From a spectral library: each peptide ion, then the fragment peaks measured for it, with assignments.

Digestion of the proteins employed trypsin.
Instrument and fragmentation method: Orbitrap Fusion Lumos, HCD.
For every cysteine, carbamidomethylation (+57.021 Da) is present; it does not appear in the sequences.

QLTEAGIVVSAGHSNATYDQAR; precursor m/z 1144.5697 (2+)
127.039 23
129.102 40
138.055 70
145.049 19
147.112 18
163.060 32
168.066 23
175.119 46 y1
178.291 31
178.311 100
186.077 16
204.087 68
206.935 13
214.766 13
230.077 29
242.151 19 b2
242.185 15
260.195 18
333.070 14
334.506 14
343.160 45
366.141 19
373.278 16
374.217 19 y3
377.224 14
414.199 59
582.291 19 b6-18
645.755 17
892.838 26
898.377 45
939.378 17
944.459 17
964.633 19
986.062 31
993.815 25
997.200 26
998.893 17
1006.417 24
1007.953 20
1013.482 26 b20-17^2+
1014.496 50
1014.964 20
1025.462 29 y9
1037.530 35
1053.933 24
1062.455 22
1066.552 26
1094.503 27
1112.980 21
1122.491 31
1126.490 42
1135.001 27
1135.520 71
1136.053 90 parent-17^2+
1162.523 22 y10
1219.542 38 y11
1220.568 23
1290.583 28 y12
1377.628 88 y13
1476.690 64 y14
1477.672 23
1575.745 51 y15
1576.728 44
1745.858 29 y17
Confidence: 0.99

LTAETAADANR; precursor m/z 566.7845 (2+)
110.072 46
120.081 5
129.103 31
130.086 5
136.076 6
142.122 5
145.098 4
147.113 10
155.080 4
155.093 11
158.092 4 y1-17
167.093 4
173.092 7
173.129 6
175.120 22 y1
178.301 15
187.144 14 a2
197.129 10 b2-18
201.124 6
210.025 6
215.139 9 b2
219.113 6
226.155 19
234.145 10
244.166 10
268.167 11 b3-18
275.171 4
276.170 4
303.167 4
322.187 12
323.209 21
329.091 6
338.182 15
360.200 11 y3
372.262 6
375.138 10
420.153 4
438.156 81
438.266 4
451.197 5
451.267 5
466.151 58
466.224 4
469.316 8
475.230 8 y4
483.178 100
522.277 22
546.268 11 y5
548.359 5
549.279 7
557.778 4 parent-18^2+
558.279 4 parent-17^2+
617.302 17 y6
662.324 6
718.346 23 y7
719.362 6
769.419 4
790.408 4
847.390 16 y8
900.419 4 y9-18
918.432 24 y9
1003.488 8
1019.473 8 y10
1029.474 4
Confidence: 0.99

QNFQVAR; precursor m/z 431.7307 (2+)
110.072 16
120.081 85 imm F
129.103 100
130.087 30
136.076 10
143.118 8
145.061 7
147.113 40
157.134 46
158.093 13 y1-17
165.103 8
173.129 16
175.119 76 y1
181.061 20
183.113 7
185.129 7
192.015 7
197.104 16
198.088 16
201.124 7
204.135 9
209.056 15
225.099 23 b2-18
226.082 18 b2-17
229.132 15 y2-17
243.110 8 b2
246.156 60 y2
275.209 9
276.135 19 int(FQ)
328.130 33
345.157 7
345.225 74 y3
356.123 9
372.166 7 b3-18
373.151 29 b3-17
390.177 9 b3
399.189 9
414.212 25
422.726 54 parent-18^2+
455.275 7 y4-18
456.258 52 y4-17
470.310 47
471.313 47
473.284 60 y4
500.225 9 b4-18
501.778 24
514.216 13
558.318 14
585.329 10
586.346 9
597.253 10
599.297 7 b5-18
603.328 8 y5-17
620.353 79 y5
627.299 8
630.338 9
683.416 8
700.342 8
710.338 9
717.368 8 y6-17
728.348 10
733.410 18
734.400 32 y6
745.365 17
Confidence: 0.99

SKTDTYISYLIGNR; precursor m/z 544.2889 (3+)
110.072 22
120.081 51
129.103 18
130.066 13
130.087 6
136.076 44 imm Y
141.102 9
147.113 13
159.092 19 b3^2+
169.098 19
175.120 14 y1
178.308 8
199.181 8
201.124 9
215.139 6
217.137 7
223.108 6
229.118 6
246.182 10
247.120 10
249.125 6
249.158 6
261.118 6
270.124 16
277.118 7
278.125 100
282.181 11
346.184 34 y3
359.267 6
383.232 8
386.202 13
399.170 6
442.745 7
459.269 46 y4
462.800 6
472.350 7
500.726 11
521.247 20 b9-18^2+
539.589 9
572.354 25 y5
587.379 12
588.310 11
634.337 26 b11-18^2+
658.417 17
678.313 6 b6-18
679.350 8
696.320 13 b6
707.359 16
729.456 29
735.421 13 y6
750.305 16
771.399 9
774.396 17
806.427 17
808.398 7
822.451 22 y7
835.399 6
842.493 6
858.500 12
863.391 21
878.428 9 b8-18
896.441 8 b8
919.514 10
1059.513 7 b9
Confidence: 0.99

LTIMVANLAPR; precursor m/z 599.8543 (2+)
110.072 26
120.081 31
129.103 100
130.087 11
136.076 31
147.113 12
165.055 14
167.094 11
169.134 18
175.120 16 y1
178.306 17
182.082 47
187.108 19
187.145 38 a2
197.129 32 b2-18
199.181 48
200.104 16
212.104 14
215.140 37 b2
217.137 11
227.176 10
239.114 10
242.187 21
245.132 11
254.150 13
272.172 16 y2
283.130 71
296.136 28
310.213 57 b3-18
343.207 15 y3
353.220 11
355.199 12
367.237 10
423.302 18
439.295 10
466.304 10
479.251 10
480.320 15
536.275 14
570.338 18 y5
579.390 16
591.264 10
641.376 68 y6
664.481 10
676.446 16
721.503 25
729.360 9
739.397 14
740.446 72 y7
767.396 20
777.507 10
798.479 18
826.356 13
857.398 12
871.486 81 y8
899.469 9
913.503 51
917.622 40
939.477 14
958.564 22
970.503 14
984.572 41 y9
1018.673 17
1026.591 14
Confidence: 0.99

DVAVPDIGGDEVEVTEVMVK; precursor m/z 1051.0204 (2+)
110.072 5
120.081 3
127.039 3
129.103 6 y1-18
138.055 7
143.118 4
147.113 5 y1
175.119 3
178.301 5
185.092 4 int(PD-28)
187.108 24 a2
204.087 5
213.087 22 int(PD)
215.103 55 b2
229.119 3 int(DI)
241.119 3
244.166 5
246.181 4 y2
286.140 100 b3
298.178 5
302.099 6 int(GDE)
312.156 3 int(VPD)
326.171 9 int(PDI)
355.199 3
357.214 5 a4
359.120 11 int(GGDE)
377.224 6 y3
383.194 3 int(AVPD)
385.209 10 b4
476.290 6 y4
555.242 7 int(PDIGGD)
605.334 3 y5
684.281 5
686.297 4
706.384 10 y6
783.353 7
805.455 6 y7
850.417 3 y16-17^2+
858.924 26 y16^2+
908.467 4 y17^2+
912.397 8
934.495 14 y8
1011.464 9
1015.451 5
1033.568 7 y9
1112.513 4
1162.603 8 y10
1167.508 3
1223.547 3
1241.562 9
1277.632 4 y11
1312.613 3
1322.618 3
1334.660 8 y12
1340.623 8
1391.675 26 y13
1409.651 3
1471.663 5
1504.762 9 y14
1505.740 7
1570.727 4
1619.776 5 y15
1698.818 3 y16-18
1716.839 55 y16
Confidence: 0.99